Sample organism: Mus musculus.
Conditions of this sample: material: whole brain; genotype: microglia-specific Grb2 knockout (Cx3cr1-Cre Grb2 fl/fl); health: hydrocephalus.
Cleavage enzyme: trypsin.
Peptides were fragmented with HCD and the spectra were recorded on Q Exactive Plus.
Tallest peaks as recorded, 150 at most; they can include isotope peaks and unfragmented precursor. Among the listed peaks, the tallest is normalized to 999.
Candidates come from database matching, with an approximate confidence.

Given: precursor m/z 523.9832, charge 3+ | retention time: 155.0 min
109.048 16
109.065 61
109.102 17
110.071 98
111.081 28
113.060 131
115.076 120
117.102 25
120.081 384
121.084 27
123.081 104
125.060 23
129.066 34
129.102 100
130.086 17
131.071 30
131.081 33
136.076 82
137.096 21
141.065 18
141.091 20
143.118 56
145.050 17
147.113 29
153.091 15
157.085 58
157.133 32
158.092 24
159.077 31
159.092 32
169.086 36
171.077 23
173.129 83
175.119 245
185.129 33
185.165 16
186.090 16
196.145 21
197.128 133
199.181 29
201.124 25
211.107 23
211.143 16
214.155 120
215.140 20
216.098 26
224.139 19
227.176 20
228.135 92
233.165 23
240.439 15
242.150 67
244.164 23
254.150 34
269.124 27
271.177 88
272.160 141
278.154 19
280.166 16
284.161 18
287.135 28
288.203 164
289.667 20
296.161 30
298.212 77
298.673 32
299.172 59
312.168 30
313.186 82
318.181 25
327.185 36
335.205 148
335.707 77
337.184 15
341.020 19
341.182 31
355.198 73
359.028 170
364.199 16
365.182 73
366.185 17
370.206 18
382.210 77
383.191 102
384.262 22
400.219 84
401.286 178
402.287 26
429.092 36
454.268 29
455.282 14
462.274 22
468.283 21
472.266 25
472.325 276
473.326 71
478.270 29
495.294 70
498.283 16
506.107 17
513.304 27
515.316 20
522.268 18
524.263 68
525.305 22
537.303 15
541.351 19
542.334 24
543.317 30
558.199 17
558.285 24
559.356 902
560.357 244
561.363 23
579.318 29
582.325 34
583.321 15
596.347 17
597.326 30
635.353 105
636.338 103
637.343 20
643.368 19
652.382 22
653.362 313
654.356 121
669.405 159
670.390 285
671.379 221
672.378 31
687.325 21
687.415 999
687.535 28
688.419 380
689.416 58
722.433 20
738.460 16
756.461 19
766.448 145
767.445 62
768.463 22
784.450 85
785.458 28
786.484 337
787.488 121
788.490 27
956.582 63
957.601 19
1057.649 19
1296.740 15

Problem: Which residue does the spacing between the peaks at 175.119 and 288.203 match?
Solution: Observed 113.084, residue mass 113.084, matched to leucine or isoleucine (L/I).

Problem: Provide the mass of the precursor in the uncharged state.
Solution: Subtract 1.00728 from the m/z and multiply the result by 3: 1568.928 Da.

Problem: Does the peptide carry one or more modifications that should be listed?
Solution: No, nothing to report.

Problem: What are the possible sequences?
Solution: QIASLTGLVQSALLR
Posterior probability: 99%

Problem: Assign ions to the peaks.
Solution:
ion	m/z
internal AS-CO	131.081
internal AS-H2O	141.065
internal IA-CO	157.133
y1-NH3	158.092
internal AS	159.077
internal SL-CO	173.129
y1	175.119
internal IA	185.129
internal LT-H2O	197.128
internal LL-CO	199.181
internal SL	201.124
a2	214.155
internal LT	215.140
internal QS	216.098
b2-H2O	224.139
internal LL	227.176
internal VQ	228.135
b2	242.150
internal IAS-H2O	254.150
internal QSA-H2O	269.124
y2-NH3	271.177
internal IAS	272.160
internal QSA	287.135
y2	288.203
b3-NH3	296.161
internal ALL	298.212
b3	313.186
y6-H2O²⁺	335.205
y6-H2O²⁺ 13C	335.707
b4-H2O	382.210
b4-NH3	383.191
y3-NH3	384.262
b4	400.219
y3	401.286
y3 13C	402.287
y4	472.325
y4 13C	473.326
b5-H2O	495.294
b5	513.304
y5-H2O	541.351
y5-NH3	542.334
y5	559.356
y5 13C	560.357
y5 13C2	561.363
b6-NH3	597.326
b7-H2O	653.362
y6-H2O	669.405
y6-NH3	670.390
y6	687.415
y6 13C	688.419
y6 13C2	689.416
a8	756.461
b8-H2O	766.448
b8-H2O 13C	767.445
b8	784.450
b8 13C	785.458
y7	786.484
y7 13C	787.488
y7 13C2	788.490
y9	956.582

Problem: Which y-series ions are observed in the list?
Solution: y1, y2, y3, y4, y5, y6, y7 and y9.